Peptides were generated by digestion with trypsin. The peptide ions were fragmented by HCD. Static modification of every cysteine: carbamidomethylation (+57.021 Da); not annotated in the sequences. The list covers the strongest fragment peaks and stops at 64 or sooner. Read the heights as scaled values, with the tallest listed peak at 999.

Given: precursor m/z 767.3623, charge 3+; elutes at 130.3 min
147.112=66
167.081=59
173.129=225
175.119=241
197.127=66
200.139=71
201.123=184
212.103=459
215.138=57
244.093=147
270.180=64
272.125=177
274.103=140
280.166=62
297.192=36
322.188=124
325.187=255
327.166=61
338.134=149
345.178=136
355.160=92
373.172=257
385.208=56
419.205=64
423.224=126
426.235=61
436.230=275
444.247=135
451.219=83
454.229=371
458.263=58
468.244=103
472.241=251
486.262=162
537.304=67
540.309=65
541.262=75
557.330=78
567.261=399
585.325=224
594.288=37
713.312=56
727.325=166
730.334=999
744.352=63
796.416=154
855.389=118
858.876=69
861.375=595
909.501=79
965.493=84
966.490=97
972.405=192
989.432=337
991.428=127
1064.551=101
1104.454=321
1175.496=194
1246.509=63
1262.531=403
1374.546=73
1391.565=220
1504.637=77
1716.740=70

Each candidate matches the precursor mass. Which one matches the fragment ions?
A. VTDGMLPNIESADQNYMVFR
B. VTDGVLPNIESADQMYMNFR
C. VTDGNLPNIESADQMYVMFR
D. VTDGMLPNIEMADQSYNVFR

Option B. Per candidate, the matched b and y ions number 4 for A, 16 for B, 4 for C and 4 for D.

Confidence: near certain
Explained peaks: 175.119 y1, 322.188 y2, 436.230 y3, 730.334 y5, 861.375 y6, 989.432 y7, 1104.454 y8, 1175.496 y9, 1262.531 y10, 1391.565 y11, 201.123 b2, 373.172 b4, 472.241 b5, 585.325 b6, 796.416 b8, 909.501 b9, 419.205 y3-NH3, 713.312 y5-NH3, 972.405 y7-NH3, 1374.546 y11-NH3, 355.160 b4-H2O, 454.229 b5-H2O, 173.129 a2, 345.178 a4, 444.247 a5, 557.330 a6, 212.103 int(PN), 244.093 int(DQ), 270.180 int(GVL), 272.125 int(DGV), 274.103 int(TDG), 325.187 int(LPN), 385.208 int(DGVL), 541.262 int(PNIES)